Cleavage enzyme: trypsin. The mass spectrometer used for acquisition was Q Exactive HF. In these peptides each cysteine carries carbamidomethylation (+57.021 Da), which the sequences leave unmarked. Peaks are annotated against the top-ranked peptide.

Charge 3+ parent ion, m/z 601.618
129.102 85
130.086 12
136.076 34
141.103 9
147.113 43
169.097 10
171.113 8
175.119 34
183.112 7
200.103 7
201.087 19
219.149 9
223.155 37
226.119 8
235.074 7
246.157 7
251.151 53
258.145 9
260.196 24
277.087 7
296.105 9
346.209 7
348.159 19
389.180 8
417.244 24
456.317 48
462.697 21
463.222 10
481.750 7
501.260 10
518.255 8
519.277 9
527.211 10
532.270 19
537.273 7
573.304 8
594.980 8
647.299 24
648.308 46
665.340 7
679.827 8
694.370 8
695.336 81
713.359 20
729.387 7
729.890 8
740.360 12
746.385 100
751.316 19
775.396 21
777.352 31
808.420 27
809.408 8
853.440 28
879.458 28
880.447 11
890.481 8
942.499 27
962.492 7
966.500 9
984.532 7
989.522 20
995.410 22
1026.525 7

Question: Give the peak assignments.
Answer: [(147.113, "y1"), (346.209, "y3"), (417.244, "y4"), (532.270, "y5"), (695.336, "y6"), (808.420, "y7"), (879.458, "y8"), (251.151, "b2"), (648.308, "b6"), (777.352, "b7"), (389.180, "b7^2+"), (462.697, "b8^2+"), (129.102, "y1-H2O"), (130.086, "y1-NH3"), (258.145, "y2-NH3"), (962.492, "y9-CH4SO"), (223.155, "a2"), (200.103, "internal-AQ"), (277.087, "internal-EM[+15.9949]"), (463.222, "internal-AIYD"), (527.211, "internal-PDGQE"), (136.076, "immonium Y")]

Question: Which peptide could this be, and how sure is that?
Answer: HLPDGQEM[+15.9949]AIYDAAQK
Est. probability: 99%

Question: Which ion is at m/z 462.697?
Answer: The peak at m/z 462.697 comes from b8^2+, that is, the first 8 residues (HLPDGQEM), charge 2+.

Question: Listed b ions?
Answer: b2, b6, b7 and b8.